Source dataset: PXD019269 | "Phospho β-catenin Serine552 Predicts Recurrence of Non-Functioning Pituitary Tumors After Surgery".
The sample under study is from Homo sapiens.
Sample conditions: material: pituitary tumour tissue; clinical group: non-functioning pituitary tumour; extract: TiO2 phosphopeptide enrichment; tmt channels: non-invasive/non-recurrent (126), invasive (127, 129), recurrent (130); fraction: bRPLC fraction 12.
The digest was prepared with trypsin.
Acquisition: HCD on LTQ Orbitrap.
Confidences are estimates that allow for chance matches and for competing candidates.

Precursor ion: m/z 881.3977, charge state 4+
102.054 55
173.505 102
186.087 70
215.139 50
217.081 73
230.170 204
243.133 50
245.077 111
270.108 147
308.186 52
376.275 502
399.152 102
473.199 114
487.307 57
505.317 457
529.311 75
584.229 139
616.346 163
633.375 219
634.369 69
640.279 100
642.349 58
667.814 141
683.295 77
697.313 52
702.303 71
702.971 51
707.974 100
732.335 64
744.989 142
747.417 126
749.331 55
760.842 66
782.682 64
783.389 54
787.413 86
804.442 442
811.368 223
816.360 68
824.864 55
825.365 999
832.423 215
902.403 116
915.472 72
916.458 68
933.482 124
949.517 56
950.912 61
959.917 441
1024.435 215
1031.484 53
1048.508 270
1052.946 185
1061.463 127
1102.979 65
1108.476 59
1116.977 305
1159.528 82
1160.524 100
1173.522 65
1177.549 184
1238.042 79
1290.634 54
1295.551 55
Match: TEC[Carbamidomethyl]EGK[TMT6plex]REDEGEPGDEGQLEDEGNQEK[TMT6plex]
Estimated confidence: 99%
PTMs: carbamidomethylation on C3, a TMT 6/10/11-plex tag on K6 and a TMT 6/10/11-plex tag on K27
Calculated mass: 3521.5742 Da
Precursor mass error: -3.5 ppm
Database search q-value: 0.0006
Taxon: Homo sapiens
Fragment ions:
- 376.275: y1 +K[TMT6plex]
- 505.317: y2 +E
- 633.375: y3 +Q
- 747.417: y4 +N
- 804.442: y5 +G
- 933.482: y6 +E
- 1048.508: y7 +D
- 1177.549: y8 +E
- 1290.634: y9 +L
- 667.814: b9^2
- 732.335: b10^2 +E
- 760.842: b11^2 +G
- 825.365: b12^2 +E
- 902.403: b14^2 +PG
- 959.917: b15^2 +D
- 640.279: b15^3
- 1024.435: b16^2 +E
- 683.295: b16^3
- 1052.946: b17^2 +G
- 702.303: b17^3
- 1116.977: b18^2 +Q
- 744.989: b18^3
- 1173.522: b19^2 +L
- 782.682: b19^3
- 1238.042: b20^2 +E
- 1295.551: b21^2 +D
- 487.307: y2-18
- 616.346: y3-17
- 308.186: y3-18^2
- 787.413: y5-17
- 915.472: y6-18
- 916.458: y6-17
- 1031.484: y7-17
- 1160.524: y8-17
- 816.360: b12-18^2
- 950.912: b15-18^2
- 186.087: int GQ
- 215.139: int LE-28
- 217.081: int ED-28
- 243.133: int LE
- 245.077: int ED
- 270.108: int PGD
- 399.152: int EPGD
- 584.229: int PGDEGQ
- 102.054: immonium E
- 230.170: cleaved tag